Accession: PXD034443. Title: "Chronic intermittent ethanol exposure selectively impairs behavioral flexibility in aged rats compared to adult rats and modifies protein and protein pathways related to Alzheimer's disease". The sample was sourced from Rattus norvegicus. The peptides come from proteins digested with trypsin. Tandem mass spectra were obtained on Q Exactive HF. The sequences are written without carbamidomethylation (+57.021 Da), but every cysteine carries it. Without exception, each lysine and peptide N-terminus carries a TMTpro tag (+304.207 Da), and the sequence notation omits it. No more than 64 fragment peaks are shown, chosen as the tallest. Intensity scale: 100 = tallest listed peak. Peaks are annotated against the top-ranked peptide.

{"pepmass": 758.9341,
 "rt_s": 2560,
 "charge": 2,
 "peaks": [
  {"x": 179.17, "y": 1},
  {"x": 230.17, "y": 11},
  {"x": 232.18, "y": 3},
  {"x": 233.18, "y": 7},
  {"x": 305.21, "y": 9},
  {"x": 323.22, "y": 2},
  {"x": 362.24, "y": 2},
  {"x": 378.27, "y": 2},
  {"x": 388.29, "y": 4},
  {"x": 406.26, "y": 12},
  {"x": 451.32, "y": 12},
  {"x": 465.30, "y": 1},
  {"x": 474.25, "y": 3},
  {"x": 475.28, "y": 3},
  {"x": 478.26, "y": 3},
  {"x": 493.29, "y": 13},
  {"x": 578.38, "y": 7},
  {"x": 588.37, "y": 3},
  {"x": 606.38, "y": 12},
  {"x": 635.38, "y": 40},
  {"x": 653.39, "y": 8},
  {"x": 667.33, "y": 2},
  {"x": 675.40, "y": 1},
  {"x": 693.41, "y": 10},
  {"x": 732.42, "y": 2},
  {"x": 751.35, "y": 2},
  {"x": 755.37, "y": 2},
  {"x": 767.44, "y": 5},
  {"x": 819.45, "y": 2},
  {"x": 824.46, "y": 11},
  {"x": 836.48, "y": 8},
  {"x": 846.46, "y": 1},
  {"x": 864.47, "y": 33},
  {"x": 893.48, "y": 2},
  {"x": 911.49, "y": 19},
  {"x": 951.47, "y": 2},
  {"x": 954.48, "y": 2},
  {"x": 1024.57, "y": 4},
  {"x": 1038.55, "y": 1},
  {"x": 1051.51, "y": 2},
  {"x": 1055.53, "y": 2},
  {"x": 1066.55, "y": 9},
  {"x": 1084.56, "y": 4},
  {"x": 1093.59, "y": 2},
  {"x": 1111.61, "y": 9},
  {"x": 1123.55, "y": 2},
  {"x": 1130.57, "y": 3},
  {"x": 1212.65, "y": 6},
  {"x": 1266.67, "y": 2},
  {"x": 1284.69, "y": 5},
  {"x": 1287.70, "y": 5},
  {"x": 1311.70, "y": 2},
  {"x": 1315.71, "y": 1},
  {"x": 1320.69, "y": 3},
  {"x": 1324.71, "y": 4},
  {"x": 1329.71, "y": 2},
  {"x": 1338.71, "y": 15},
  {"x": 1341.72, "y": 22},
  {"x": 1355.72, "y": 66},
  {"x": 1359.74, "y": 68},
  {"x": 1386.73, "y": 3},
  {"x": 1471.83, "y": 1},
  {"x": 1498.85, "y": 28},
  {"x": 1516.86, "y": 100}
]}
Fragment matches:
451.32: y(1)
653.39: y(2)
767.44: y(3)
824.46: y(4)
911.49: y(5)
1024.57: y(6)
1111.61: y(7)
406.26: b(1)
493.29: b(2)
606.38: b(3)
693.41: b(4)
864.47: b(6)
1066.55: b(7)
635.38: y(2)-H2O
893.48: y(5)-H2O
1093.59: y(7)-H2O
475.28: b(2)-H2O
588.37: b(3)-H2O
675.40: b(4)-H2O
732.42: b(5)-H2O
846.46: b(6)-H2O
378.27: a(1)
465.30: a(2)
578.38: a(3)
836.48: a(6)
1038.55: a(7)
1516.86: precursor
305.21: cleaved tag
Candidate: TSISGNW[Oxidation]K
Posterior probability: 90%
Modifications: oxidation on W7 | Formula: C55[13C]14H111N13[15N]4O20 | Error: -0.4 ppm | Bond coverage: 7 of 7 | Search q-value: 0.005 | Order not shown by the fragments: none